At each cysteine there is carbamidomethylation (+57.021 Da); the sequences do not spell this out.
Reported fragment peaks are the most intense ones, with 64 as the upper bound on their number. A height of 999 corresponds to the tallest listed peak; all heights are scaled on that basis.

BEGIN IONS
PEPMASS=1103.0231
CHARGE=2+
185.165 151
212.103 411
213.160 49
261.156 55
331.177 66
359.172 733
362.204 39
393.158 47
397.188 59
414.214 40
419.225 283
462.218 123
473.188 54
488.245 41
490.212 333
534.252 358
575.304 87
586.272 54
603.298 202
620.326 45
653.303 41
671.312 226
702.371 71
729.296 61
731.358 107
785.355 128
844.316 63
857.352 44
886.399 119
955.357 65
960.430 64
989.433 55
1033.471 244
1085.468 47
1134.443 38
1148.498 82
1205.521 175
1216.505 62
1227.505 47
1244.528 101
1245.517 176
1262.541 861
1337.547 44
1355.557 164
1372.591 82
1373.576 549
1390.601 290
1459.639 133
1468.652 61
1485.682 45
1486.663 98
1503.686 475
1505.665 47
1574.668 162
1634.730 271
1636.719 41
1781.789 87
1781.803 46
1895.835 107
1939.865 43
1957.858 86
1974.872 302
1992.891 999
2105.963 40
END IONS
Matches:
1. VIPNFMLQGGDFTNHN[+0.9840]GTGGK (99%)
Elemental formula: C96H145N27O31S
Stretches of unproven order: G19-K21
Labelled peaks:
ion	m/z
a(2)	185.165
internal PN	212.103
b(2)	213.160
y(3)	261.156
internal PNF	359.172
y(4)	362.204
internal NFM	393.158
y(5)	419.225
internal PNFM	490.212
y(6)	534.252
internal PNFML	603.298
y(7)-18	653.303
y(7)	671.312
b(6)	702.371
internal PNFMLQ	731.358
y(8)	785.355
y(9)	886.399
y(10)	1033.471
y(11)	1148.498
y(12)	1205.521
y(13)-18	1244.528
y(13)-17	1245.517
y(13)	1262.541
y(14)-18	1372.591
y(14)-17	1373.576
y(14)	1390.601
y(15)-18	1485.682
y(15)-17	1486.663
y(15)	1503.686
y(16)	1634.730
y(17)	1781.789
y(18)	1895.835
y(19)-18	1974.872
y(19)	1992.891
y(20)	2105.963

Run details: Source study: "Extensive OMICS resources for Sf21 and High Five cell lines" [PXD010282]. Species listed for the study: Spodoptera frugiperda and Trichoplusia ni. Sample details: strain: High Five; material: cells; extract: tryptic peptides, high pH reversed-phase prefractionated; method: MaxQuant Andromeda peak list, HCD FTMS. Digest: trypsin. Fragment m/z values are singly charged equivalents where a charge could be assigned, and as recorded otherwise.